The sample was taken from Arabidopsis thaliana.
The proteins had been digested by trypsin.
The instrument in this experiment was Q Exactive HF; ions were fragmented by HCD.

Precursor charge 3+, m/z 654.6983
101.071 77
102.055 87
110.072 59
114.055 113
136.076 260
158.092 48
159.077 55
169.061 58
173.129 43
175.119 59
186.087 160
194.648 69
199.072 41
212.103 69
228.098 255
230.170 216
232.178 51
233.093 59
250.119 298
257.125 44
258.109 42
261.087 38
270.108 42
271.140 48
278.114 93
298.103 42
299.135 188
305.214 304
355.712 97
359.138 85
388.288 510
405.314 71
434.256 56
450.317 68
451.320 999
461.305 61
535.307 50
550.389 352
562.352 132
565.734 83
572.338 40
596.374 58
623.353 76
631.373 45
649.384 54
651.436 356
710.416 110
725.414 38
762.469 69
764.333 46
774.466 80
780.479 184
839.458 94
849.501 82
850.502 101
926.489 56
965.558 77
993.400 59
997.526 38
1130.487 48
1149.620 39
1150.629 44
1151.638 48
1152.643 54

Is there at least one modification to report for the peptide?
Affirmative: a TMTpro tag on K3 and a TMTpro tag on K12.

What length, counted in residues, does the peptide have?
The peptide is 12 residues long.

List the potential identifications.
NYK[TMTpro]ESAGQETVK[TMTpro]
ID confidence: 99%

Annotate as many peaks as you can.
451.320,y1 +K[TMTpro]
550.389,y2 +V
651.436,y3 +T
780.479,y4 +E
965.558,y6 +GQ
278.114,b2 +NY
710.416,b3 +K[TMTpro]
355.712,b3 2+
839.458,b4 +E
926.489,b5 +S
997.526,b6 +A
762.469,y4-H2O
261.087,b2-NH3
250.119,a2
158.092,int. GQ-CO
159.077,int. SA
186.087,int. GQ
257.125,int. AGQ
258.109,int. QE
562.352,int. K[TMTpro]E
596.374,int. YK[TMTpro]
631.373,int. K[TMTpro]ES-H2O
649.384,int. K[TMTpro]ES
725.414,int. YK[TMTpro]E
101.071,immonium Q
102.055,immonium E
136.076,immonium Y
305.214,whole tag

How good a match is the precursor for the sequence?
Expected m/z 654.6978; deviation +0.8 ppm.

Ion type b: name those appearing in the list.
b2, b3, b4, b5 and b6.

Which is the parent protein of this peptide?
Proteasome subunit alpha type-7-A (PAD1, P30186), residues 177 to 188.

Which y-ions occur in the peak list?
y1, y2, y3, y4 and y6.